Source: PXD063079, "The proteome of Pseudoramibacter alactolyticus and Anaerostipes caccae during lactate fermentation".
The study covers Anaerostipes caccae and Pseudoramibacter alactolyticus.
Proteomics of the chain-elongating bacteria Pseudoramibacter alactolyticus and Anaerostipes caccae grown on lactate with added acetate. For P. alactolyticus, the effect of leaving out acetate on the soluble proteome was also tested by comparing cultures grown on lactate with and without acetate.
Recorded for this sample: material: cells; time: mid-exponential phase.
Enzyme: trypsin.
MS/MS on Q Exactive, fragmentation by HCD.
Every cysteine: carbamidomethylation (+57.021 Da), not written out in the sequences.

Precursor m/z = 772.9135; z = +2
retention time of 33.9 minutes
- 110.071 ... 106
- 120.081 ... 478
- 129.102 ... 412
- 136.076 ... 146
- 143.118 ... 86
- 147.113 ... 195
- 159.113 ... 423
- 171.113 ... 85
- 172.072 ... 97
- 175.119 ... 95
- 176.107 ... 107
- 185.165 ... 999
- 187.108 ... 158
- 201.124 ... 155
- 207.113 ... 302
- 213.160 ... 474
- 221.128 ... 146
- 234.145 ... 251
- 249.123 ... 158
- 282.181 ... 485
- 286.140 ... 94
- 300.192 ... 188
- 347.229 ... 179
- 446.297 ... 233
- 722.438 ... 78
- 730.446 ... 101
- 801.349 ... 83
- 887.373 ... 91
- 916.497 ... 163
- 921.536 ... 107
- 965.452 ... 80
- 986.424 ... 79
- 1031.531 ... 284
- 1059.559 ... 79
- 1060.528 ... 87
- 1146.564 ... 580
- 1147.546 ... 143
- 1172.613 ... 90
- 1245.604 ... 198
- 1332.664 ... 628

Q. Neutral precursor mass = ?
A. 1543.812 Da, i.e. (m/z − 1.00728) × 2.

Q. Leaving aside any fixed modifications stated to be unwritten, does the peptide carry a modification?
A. No reportable modification.

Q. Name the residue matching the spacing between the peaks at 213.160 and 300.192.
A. Observed 87.032, residue mass 87.032, matched to serine (S).

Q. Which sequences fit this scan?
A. VISVDDGEGNIVLSK (0.99)

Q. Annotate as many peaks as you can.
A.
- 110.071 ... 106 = ?
- 120.081 ... 478 = ?
- 129.102 ... 412 = y1-H2O
- 136.076 ... 146 = ?
- 143.118 ... 86 = ?
- 147.113 ... 195 = y1
- 159.113 ... 423 = SV-CO internal
- 171.113 ... 85 = ?
- 172.072 ... 97 = GN internal
- 175.119 ... 95 = ?
- 176.107 ... 107 = ?
- 185.165 ... 999 = a2
- 187.108 ... 158 = SV internal
- 201.124 ... 155 = IS internal
- 207.113 ... 302 = ?
- 213.160 ... 474 = b2
- 221.128 ... 146 = ?
- 234.145 ... 251 = y2
- 249.123 ... 158 = ?
- 282.181 ... 485 = b3-H2O
- 286.140 ... 94 = ?
- 300.192 ... 188 = b3
- 347.229 ... 179 = y3
- 446.297 ... 233 = y4
- 722.438 ... 78 = ?
- 730.446 ... 101 = y7
- 801.349 ... 83 = ?
- 887.373 ... 91 = ?
- 916.497 ... 163 = ?
- 921.536 ... 107 = ?
- 965.452 ... 80 = ?
- 986.424 ... 79 = ?
- 1031.531 ... 284 = y10
- 1059.559 ... 79 = ?
- 1060.528 ... 87 = ?
- 1146.564 ... 580 = y11
- 1147.546 ... 143 = ?
- 1172.613 ... 90 = ?
- 1245.604 ... 198 = ?
- 1332.664 ... 628 = y13